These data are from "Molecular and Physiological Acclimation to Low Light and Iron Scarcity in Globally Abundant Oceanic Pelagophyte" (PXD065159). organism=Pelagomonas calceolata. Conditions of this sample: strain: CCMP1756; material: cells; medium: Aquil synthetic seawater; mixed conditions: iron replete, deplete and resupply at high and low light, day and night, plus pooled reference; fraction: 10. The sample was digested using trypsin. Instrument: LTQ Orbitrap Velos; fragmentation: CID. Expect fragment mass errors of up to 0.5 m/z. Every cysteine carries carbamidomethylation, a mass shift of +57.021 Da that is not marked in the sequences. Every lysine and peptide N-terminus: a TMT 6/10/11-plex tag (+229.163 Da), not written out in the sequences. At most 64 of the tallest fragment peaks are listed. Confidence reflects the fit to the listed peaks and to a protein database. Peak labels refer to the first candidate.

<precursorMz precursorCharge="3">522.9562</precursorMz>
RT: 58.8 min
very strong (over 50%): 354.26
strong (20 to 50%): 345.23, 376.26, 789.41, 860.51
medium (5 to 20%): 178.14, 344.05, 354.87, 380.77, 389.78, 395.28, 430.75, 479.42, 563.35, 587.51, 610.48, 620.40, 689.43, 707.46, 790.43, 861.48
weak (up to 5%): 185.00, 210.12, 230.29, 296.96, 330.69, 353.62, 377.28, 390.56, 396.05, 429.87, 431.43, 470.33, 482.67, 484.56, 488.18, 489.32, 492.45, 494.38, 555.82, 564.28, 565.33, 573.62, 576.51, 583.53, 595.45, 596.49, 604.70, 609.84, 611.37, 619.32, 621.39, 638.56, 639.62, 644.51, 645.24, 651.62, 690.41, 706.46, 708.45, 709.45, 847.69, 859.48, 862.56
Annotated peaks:
376.26	y1
610.48	y3
707.46	y4
354.26	y4^2+
389.78	y5^2+
563.35	b3
789.41	b5
395.28	b5^2+
860.51	b6
430.75	b6^2+
689.43	y4-H2O
587.51	b9-H2O^2+ or y9-NH3^2+
564.28	b3 13C
611.37	y3 13C
708.45	y4 13C
790.43	b5 13C
861.48	b6 13C
Interpretation: FDAPEAPSFK
Confidence in the match: high
Lower-ranked matches: none found
Chemical formula: C68[13C]8H113N13[15N]2O20 | Calculated mass: 1565.8495 Da | Precursor error: -1.8 ppm | Share of listed intensity explained: 65% | Bond coverage: 5 of 9 | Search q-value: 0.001 | Order not fixed by the main ion series: F1-A3, P4-E5, S8-F9